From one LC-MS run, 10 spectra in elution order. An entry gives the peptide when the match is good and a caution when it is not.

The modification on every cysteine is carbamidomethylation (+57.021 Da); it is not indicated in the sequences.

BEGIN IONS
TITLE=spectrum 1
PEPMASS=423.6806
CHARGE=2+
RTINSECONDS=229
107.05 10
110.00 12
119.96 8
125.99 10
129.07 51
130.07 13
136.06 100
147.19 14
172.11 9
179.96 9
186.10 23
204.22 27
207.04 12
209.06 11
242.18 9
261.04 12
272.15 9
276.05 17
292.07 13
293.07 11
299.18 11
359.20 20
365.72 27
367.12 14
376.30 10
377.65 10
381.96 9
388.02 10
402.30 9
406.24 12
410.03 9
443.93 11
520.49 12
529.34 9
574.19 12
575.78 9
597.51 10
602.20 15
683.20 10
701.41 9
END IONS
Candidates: unidentified

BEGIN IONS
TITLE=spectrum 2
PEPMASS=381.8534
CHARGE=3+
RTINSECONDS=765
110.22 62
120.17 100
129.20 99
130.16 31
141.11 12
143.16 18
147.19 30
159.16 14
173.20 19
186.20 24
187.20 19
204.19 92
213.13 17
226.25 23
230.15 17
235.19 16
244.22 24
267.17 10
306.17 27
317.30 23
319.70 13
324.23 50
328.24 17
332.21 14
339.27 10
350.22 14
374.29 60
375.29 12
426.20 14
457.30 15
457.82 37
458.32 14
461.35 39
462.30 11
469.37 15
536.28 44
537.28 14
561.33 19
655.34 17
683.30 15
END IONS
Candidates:
1) GEHPDFSGLGK	99%
Chemical formula: C50H74N14O17
Precursor mass error: +2.4 ppm
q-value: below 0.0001
Source protein: Geranylgeranyl reductase (Nmar_1514, A9A4V6)
Assignments: 110.22 [Imm-H], 120.17 [Imm-F], 129.20 [y1-H2O], 147.19 [y1], 159.16 [a2 or y3^2], 186.20 [y2-H2O], 204.19 [y2], 306.17 [b3-H2O], 317.30 [y3], 324.23 [b3], 374.29 [y4], 375.29 [y4 13C], 461.35 [y5], 462.30 [y5 13C], 536.28 [b5], 537.28 [b5 13C], 683.30 [b6]

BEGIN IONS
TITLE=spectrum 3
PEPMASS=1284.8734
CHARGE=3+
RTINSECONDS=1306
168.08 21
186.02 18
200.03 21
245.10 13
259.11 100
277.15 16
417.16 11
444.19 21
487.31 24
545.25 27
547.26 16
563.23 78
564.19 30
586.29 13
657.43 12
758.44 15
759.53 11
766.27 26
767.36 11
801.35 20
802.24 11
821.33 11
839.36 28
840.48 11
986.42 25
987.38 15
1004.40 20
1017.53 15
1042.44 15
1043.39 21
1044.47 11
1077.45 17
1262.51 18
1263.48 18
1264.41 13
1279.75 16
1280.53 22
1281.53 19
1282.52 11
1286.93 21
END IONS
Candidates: unassigned

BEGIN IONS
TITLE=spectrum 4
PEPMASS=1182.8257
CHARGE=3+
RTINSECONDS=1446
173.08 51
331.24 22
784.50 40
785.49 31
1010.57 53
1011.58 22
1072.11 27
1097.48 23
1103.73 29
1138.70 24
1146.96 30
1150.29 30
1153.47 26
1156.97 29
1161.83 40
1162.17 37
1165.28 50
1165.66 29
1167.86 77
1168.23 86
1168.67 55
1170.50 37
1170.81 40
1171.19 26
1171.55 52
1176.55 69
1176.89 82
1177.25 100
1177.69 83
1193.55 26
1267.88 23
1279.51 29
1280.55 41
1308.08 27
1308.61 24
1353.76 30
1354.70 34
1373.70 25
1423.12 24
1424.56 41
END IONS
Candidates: no confident match

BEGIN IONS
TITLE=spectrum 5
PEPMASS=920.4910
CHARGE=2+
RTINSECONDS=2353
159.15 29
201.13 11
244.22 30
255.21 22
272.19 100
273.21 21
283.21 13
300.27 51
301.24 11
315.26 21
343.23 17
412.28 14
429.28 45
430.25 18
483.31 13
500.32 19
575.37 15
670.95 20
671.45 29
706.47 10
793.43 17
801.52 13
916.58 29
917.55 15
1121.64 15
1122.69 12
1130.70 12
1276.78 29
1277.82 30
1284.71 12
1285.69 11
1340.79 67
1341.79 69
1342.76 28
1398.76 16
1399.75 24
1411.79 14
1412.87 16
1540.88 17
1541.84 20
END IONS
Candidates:
1) WIEAPNNVDLIM(ox)IAPK	99%
Chemical formula: C84H134N20O24S
Precursor mass error: +4.0 ppm
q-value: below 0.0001
Source protein: Ketol-acid reductoisomerase (NADP(+)) (ilvC, A9A2E4)
Assignments: 244.22 [y2], 272.19 [a2], 283.21 [b2-NH3], 300.27 [b2], 315.26 [y3], 412.28 [b3-NH3], 429.28 [b3], 430.25 [b3 13C], 483.31 [b4-NH3], 500.32 [b4], 575.37 [y5], 670.95 [y12^2], 706.47 [y13^2], 801.52 [y7], 916.58 [y8], 917.55 [y8 13C], 1340.79 [y12], 1341.79 [y12 13C], 1411.79 [y13], 1412.87 [b12], 1540.88 [y14], 1541.84 [y14 13C]

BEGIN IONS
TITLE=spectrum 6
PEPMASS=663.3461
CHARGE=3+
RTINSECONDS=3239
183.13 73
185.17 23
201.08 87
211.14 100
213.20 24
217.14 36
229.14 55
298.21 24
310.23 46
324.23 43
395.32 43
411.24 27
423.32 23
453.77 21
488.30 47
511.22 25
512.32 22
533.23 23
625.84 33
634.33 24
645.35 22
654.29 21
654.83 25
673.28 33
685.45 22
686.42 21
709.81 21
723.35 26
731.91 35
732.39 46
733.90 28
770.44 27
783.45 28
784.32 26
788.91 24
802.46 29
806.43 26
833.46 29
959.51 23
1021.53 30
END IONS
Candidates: unidentified

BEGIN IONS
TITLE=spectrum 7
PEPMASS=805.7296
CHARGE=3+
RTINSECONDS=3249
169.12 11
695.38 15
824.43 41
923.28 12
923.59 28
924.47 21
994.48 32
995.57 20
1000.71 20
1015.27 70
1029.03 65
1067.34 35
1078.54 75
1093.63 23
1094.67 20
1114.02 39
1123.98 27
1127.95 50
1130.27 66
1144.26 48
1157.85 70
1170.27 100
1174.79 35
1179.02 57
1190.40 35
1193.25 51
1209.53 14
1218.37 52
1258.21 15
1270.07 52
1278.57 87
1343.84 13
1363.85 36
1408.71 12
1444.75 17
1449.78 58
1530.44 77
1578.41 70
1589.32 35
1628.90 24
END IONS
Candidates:
1) ETYLDNFGTPAIVAVEQDFTGK	90%
Chemical formula: C109H163N25O37
Precursor mass error: +1.2 ppm
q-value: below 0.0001
Source protein: Ketol-acid reductoisomerase (NADP(+)) (ilvC, A9A2E4)
Assignments: 695.38 [y6], 824.43 [y7], 923.59 [y8], 924.47 [y8 13C], 994.48 [y9], 995.57 [y9 13C], 1093.63 [y10], 1094.67 [y10 13C], 1209.53 [b11]

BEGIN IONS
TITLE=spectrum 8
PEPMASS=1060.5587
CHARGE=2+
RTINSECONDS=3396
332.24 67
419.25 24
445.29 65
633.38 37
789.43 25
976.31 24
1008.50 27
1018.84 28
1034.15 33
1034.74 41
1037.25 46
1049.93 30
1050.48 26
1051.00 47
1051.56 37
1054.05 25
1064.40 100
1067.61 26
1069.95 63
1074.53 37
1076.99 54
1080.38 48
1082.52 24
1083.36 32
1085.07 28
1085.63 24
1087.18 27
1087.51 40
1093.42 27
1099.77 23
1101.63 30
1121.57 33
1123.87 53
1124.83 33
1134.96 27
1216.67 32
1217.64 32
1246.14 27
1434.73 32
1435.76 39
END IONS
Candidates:
1) AIFLIQSMLQDAGVDVNTGK	90%
Chemical formula: C93H154N24O30S
Precursor mass error: +2.1 ppm
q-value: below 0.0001
Source protein: DNA helicase (Nmar_0242, A9A310)
Assignments: 332.24 [b3], 419.25 [y4], 445.29 [b4], 633.38 [y6], 789.43 [y8], 1051.56 [prec-H2O^2], 1085.63 [y11-H2O], 1216.67 [y12], 1434.73 [y14]

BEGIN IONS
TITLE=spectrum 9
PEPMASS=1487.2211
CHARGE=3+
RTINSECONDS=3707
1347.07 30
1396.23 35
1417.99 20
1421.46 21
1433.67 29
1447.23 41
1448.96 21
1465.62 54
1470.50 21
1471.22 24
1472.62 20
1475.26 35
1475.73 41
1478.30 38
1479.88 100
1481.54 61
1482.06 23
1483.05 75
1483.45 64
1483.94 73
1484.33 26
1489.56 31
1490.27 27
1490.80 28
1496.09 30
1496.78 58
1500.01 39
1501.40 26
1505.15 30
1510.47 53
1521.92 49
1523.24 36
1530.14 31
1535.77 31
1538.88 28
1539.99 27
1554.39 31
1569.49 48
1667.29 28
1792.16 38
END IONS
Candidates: no reliable match

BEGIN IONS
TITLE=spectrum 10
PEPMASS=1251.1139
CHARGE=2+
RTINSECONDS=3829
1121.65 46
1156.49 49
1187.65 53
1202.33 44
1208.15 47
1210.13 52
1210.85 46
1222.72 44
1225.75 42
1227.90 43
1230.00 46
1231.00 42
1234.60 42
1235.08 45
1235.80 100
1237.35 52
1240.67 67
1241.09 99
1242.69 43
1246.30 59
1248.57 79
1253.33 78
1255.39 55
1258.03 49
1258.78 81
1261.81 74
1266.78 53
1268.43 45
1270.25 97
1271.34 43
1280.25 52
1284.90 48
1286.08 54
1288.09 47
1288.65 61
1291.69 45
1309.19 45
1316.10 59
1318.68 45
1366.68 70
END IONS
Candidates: unidentified

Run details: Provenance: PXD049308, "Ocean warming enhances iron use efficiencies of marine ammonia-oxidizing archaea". The analysed material came from Nitrosopumilus maritimus SCM1. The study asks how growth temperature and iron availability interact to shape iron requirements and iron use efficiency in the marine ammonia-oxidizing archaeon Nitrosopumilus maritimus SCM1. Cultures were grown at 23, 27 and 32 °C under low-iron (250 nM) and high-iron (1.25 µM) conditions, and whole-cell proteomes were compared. Sample conditions: strain: SCM1; material: whole cells; medium: trace metal clean medium with 1 mM ammonia. Digestion: trypsin. Instrument for these spectra: Orbitrap Fusion. MS2 resolution: low (0.5 m/z tolerance).